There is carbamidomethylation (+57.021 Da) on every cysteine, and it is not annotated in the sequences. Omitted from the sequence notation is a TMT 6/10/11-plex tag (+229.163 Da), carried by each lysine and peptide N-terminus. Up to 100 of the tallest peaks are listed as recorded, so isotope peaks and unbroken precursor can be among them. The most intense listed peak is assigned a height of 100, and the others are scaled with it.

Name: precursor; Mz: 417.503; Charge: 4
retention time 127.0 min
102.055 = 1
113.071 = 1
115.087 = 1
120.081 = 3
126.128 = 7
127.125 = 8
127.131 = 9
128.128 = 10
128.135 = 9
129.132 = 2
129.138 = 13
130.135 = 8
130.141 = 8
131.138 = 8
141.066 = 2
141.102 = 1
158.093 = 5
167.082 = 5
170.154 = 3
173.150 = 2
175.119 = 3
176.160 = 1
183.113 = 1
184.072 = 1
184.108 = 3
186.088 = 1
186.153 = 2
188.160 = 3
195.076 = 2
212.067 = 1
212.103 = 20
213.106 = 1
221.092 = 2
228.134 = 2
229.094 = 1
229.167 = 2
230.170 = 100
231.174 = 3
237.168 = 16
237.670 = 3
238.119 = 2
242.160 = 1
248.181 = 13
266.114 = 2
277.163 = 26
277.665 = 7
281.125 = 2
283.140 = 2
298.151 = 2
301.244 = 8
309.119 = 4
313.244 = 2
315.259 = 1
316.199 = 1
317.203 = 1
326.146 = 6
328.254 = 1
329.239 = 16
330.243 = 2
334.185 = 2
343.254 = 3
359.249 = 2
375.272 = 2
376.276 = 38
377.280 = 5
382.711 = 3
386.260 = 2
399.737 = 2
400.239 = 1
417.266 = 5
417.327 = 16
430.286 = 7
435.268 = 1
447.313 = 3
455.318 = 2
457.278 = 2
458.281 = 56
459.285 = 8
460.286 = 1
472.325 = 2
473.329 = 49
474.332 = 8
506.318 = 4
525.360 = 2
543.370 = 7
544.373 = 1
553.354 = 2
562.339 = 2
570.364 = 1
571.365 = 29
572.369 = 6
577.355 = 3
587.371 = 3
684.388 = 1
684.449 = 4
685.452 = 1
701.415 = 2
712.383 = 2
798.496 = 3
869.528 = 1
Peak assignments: 102.055 imm E; 126.128 tag reporter; 127.125 tag reporter; 127.131 tag reporter; 128.128 tag reporter; 128.135 tag reporter; 129.132 tag reporter; 129.138 tag reporter; 130.135 tag reporter; 130.141 tag reporter; 131.138 tag reporter; 158.093 int(NA-CO); 184.108 int(PN-CO); 186.088 int(NA); 212.103 int(PN); 213.106 int(PN) M+1; 228.134 int(LN); 229.094 int(NN); 230.170 tag ion; 231.174 tag ion M+1; 237.168 y2++; 237.670 y2++ M+1; 283.140 int(NAP); 301.244 a1; 326.146 int(PNN); 329.239 b1; 330.243 b1 M+1; 359.249 y1-NH3; 376.276 y1; 377.280 y1 M+1; 399.737 y5++; 400.239 y5++ M+1; 430.286 a2; 455.318 y2-H2O; 458.281 b2; 459.285 b2 M+1; 460.286 b2 M+2; 473.329 y2; 474.332 y2 M+1; 543.370 a3; 544.373 a3 M+1; 553.354 b3-H2O; 571.365 b3; 572.369 b3 M+1; 587.371 y3; 684.388 y4-NH3; 684.449 b4; 685.452 b4 M+1; 701.415 y4; 798.496 b5; 869.528 b6
Peptide call: VELLNAPNNPK (confidence 99%)
Calculated mass: 1665.9820 Da
Intensity explained: 77%
Cleavages seen: 10 of 10
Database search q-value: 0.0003
Observed mass: 1665.983 Da

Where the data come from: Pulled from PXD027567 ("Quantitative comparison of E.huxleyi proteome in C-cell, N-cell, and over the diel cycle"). Species: Emiliania huxleyi. enzyme=trypsin. Tandem mass spectra were obtained on Q Exactive HF by means of HCD fragmentation.